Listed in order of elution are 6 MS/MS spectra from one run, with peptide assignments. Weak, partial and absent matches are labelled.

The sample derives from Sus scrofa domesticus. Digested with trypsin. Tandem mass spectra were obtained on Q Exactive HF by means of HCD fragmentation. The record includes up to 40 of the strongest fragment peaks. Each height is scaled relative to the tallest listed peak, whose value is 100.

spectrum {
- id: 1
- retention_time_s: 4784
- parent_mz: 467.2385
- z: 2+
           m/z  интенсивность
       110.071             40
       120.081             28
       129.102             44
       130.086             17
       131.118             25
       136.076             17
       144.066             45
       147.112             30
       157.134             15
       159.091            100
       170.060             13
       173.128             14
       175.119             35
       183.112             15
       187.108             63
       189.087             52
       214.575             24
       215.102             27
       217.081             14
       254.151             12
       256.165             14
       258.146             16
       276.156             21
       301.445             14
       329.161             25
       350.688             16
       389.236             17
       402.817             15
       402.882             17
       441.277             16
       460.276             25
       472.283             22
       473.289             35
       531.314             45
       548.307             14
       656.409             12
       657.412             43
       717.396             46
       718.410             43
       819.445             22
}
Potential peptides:
* DTWAALEK - firm
Assigned peaks: 129.102 = y1-H2O, 130.086 = y1-NH3, 147.112 = y1, 159.091 = W immonium, 189.087 = a2, 217.081 = b2, 256.165 = int. AAL, 258.146 = y2-H2O, 276.156 = y2, 329.161 = int. WAA, 350.688 = y6-NH3^2+, 389.236 = y3, 460.276 = y4, 531.314 = y5, 717.396 = y6

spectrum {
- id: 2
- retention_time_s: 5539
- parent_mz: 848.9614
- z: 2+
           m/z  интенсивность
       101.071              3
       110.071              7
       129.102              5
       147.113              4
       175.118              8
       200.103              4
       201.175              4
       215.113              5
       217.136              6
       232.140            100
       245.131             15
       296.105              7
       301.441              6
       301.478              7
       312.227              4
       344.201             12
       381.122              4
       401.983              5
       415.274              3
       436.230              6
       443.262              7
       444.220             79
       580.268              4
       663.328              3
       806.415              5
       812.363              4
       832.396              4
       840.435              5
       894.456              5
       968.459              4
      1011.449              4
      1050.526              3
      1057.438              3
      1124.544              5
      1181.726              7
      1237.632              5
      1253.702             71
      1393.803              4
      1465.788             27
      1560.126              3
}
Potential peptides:
* MLVVLLQANRDPDGR - good
Assigned peaks: 101.071 = Q immonium, 175.118 = y1, 200.103 = int. QA, 215.113 = y2-NH3, 217.136 = a2, 232.140 = y2, 245.131 = b2, 312.227 = int. LVV, 344.201 = b3, 415.274 = a4, 443.262 = b4, 444.220 = y4, 812.363 = y7-NH3, 1011.449 = y9-NH3, 1124.544 = y10-NH3, 1237.632 = y11-NH3, 1253.702 = b11, 1465.788 = b13

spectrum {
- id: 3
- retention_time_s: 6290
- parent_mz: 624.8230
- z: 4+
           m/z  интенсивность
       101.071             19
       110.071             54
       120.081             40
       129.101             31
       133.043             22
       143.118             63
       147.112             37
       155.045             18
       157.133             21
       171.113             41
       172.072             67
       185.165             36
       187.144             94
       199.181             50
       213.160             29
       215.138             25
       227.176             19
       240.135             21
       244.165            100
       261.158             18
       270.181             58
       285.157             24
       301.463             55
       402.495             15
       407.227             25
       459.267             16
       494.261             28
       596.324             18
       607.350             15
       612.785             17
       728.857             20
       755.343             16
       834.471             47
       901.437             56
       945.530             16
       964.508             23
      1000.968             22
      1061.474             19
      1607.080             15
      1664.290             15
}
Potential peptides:
* GLVLIAFSQHLQQC[+57.0215]PYEEHVK - good
Assigned peaks: 101.071 = Q immonium, 110.071 = H immonium, 120.081 = F immonium, 129.101 = y1-H2O, 133.043 = C(cam) immonium, 143.118 = a2, 147.112 = y1, 171.113 = b2, 270.181 = b3, 901.437 = y7, 1000.968 = y16^2+, 1061.474 = y8

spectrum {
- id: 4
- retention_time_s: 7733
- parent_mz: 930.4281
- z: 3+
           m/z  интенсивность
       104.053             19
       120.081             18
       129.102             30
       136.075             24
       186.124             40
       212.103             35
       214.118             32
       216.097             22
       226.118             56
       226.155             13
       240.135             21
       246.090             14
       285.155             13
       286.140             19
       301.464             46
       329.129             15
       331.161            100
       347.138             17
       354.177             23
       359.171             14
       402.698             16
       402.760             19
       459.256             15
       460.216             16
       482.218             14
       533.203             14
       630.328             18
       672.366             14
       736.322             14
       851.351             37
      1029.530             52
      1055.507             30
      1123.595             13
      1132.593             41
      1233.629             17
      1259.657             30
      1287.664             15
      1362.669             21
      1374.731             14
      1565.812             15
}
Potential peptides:
* ADMNTFPNFTFEDPKFEAVEKPQS - tentative
Assigned peaks: 104.053 = M immonium, 120.081 = F immonium, 216.097 = y2-H2O, 286.140 = y5-NH3^2+, 329.129 = int. MNT-H2O, 331.161 = y3, 347.138 = int. MNT, 359.171 = int. FPN, 459.256 = y4, 460.216 = int. NTFP, 533.203 = b5, 630.328 = y11^2+, 672.366 = int. PKFEAV, 1055.507 = y18^2+, 1259.657 = y11

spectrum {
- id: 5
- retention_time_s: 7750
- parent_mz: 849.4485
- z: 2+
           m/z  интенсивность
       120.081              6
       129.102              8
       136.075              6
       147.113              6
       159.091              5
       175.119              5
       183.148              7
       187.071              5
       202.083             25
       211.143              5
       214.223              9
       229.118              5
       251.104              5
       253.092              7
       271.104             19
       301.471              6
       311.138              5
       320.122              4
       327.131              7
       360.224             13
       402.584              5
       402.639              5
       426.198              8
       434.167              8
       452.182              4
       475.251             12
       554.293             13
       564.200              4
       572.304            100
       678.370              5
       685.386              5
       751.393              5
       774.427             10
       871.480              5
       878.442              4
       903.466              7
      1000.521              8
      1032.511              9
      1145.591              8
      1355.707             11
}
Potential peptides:
* GVGEPLLEEGSGLWVR - good
Assigned peaks: 129.102 = a2, 159.091 = W immonium, 175.119 = y1, 678.370 = y12^2+, 774.427 = y7, 903.466 = y8, 1032.511 = y9, 1145.591 = y10

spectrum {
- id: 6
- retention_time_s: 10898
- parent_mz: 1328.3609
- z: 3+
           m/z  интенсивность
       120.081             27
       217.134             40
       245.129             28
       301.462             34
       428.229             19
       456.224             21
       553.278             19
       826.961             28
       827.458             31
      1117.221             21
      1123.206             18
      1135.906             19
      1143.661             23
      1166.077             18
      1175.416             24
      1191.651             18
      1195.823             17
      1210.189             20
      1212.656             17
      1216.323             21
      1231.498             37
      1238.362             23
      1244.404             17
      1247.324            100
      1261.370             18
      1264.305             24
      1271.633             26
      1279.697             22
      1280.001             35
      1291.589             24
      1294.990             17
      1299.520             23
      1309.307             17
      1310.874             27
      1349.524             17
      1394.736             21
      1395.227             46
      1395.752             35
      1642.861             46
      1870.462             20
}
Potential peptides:
* FPPPNFPGPPFPPPIFPGPWFPPPPPFRPPPFGPPR - tentative
Assigned peaks: 120.081 = F immonium, 217.134 = a2, 245.129 = b2, 553.278 = b5, 826.961 = y15^2+, 827.458 = y15^2+ iso1, 1394.736 = y25^2+, 1395.227 = y25^2+ iso1